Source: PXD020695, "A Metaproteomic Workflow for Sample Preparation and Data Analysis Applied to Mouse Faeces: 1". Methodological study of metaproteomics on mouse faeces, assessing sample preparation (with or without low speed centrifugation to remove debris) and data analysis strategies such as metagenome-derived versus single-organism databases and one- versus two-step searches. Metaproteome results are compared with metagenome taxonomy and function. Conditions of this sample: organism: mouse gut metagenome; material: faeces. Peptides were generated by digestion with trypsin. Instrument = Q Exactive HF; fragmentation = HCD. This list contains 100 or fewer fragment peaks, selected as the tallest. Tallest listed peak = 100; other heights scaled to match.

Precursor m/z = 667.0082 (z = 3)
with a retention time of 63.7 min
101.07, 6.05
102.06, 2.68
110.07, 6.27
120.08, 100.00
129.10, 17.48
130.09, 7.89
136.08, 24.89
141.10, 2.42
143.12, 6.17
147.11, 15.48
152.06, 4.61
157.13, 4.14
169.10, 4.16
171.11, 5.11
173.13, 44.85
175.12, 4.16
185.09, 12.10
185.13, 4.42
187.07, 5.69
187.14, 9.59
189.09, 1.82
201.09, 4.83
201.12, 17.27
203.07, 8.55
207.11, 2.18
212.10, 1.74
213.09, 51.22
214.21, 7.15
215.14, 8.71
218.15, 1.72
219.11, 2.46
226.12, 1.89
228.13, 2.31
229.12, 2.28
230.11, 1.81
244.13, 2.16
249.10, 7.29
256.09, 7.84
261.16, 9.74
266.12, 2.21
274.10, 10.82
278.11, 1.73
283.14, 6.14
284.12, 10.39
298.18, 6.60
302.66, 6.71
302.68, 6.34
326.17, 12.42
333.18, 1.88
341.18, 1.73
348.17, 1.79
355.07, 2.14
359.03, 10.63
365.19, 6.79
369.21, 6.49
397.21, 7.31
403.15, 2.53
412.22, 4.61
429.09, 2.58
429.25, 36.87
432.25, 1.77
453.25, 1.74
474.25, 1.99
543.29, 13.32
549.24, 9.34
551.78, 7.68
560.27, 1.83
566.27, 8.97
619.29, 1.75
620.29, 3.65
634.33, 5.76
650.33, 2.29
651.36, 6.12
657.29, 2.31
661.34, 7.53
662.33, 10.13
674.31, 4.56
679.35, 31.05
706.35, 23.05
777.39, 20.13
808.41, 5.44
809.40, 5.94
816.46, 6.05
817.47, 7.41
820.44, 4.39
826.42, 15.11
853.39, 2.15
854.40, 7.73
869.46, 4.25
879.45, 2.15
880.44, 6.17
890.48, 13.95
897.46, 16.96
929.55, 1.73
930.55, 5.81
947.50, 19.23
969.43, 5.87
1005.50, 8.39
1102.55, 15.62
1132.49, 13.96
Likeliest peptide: QHVSGGIFAPDIAYNPANK
How sure: 99%
Calculated mass: 1997.9959 Da | Bond coverage: 14 of 18 | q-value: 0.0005 | Measured neutral mass: 1998.003 Da | Order not fixed by the main ion series: Q1-H2, S4-G6, P16-A17
Fragment annotation:
101.07: a1
110.07: H immonium
120.08: F immonium
129.10: y1-H2O
130.09: y1-NH3
136.08: Y immonium
141.10: internal-AP-CO
143.12: internal-GI-CO
147.11: y1
157.13: internal-IA-CO
169.10: internal-AP
171.11: internal-GI
185.09: internal-PD-CO
185.13: internal-IA
201.12: internal-DI-CO
212.10: internal-NP
213.09: internal-PD
219.11: internal-FA
228.13: internal-GGI
229.12: internal-DI
244.13: y2-NH3
249.10: b2-NH3
261.16: y2
266.12: b2
278.11: internal-YN
283.14: internal-NPA
284.12: internal-APD
326.17: internal-PDI
348.17: b3-NH3
365.19: b3
397.21: internal-APDI
412.22: y4-NH3
429.25: y4
543.29: y5
549.24: b6-NH3
551.78: y10++
560.27: internal-PDIAY
566.27: b6
651.36: a7
661.34: b7-H2O
662.33: b7-NH3
674.31: internal-PDIAYN
679.35: b7
706.35: y6
777.39: y7
808.41: b8-H2O
809.40: b8-NH3
826.42: b8
879.45: b9-H2O
880.44: b9-NH3
890.48: y8
897.46: b9
1005.50: y9
1102.55: y10